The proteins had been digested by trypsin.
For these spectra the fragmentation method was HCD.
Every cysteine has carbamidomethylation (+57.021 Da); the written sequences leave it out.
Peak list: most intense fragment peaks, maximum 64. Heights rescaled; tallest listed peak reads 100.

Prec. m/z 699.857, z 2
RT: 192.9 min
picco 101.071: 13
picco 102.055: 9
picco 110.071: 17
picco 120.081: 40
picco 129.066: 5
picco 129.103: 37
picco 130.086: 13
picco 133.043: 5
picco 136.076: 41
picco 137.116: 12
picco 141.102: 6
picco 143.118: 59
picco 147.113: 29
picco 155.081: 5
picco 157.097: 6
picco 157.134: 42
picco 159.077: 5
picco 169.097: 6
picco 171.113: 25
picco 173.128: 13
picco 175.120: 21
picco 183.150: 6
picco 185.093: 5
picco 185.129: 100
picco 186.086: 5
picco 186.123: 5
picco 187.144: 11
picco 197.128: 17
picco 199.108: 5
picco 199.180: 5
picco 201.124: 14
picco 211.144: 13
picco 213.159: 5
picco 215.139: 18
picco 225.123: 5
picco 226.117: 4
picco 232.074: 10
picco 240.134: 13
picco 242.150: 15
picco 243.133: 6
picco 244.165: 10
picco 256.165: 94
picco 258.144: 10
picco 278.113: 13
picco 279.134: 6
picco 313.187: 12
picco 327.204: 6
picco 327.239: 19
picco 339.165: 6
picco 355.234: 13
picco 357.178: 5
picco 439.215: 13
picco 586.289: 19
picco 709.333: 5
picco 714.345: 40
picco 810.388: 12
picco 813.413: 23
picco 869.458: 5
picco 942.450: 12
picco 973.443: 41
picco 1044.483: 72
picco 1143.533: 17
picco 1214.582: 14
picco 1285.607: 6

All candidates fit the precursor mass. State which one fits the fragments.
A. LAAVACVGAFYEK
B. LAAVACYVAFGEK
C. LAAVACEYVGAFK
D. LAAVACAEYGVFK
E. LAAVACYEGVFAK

Candidate A.

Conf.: confident
Ions assigned: int GA-CO = 101.071, E immonium = 102.055, F immonium = 120.081, int GA = 129.066, y_1-H2O = 129.103, y_1-NH3 = 130.086, C(cam) immonium = 133.043, Y immonium = 136.076, int AV-CO = 143.118, y_1 = 147.113, int VG = 157.097, a_2 = 157.134, int AV = 171.113, b_2 = 185.129, int AC = 232.074, int AAV = 242.150, b_3 = 256.165, y_2-H2O = 258.144, int AAVA = 313.187, a_4 = 327.239, b_4 = 355.234, y_3 = 439.215, y_4 = 586.289, y_6 = 714.345, y_8 = 973.443, y_9 = 1044.483, y_10 = 1143.533, y_11 = 1214.582, y_12 = 1285.607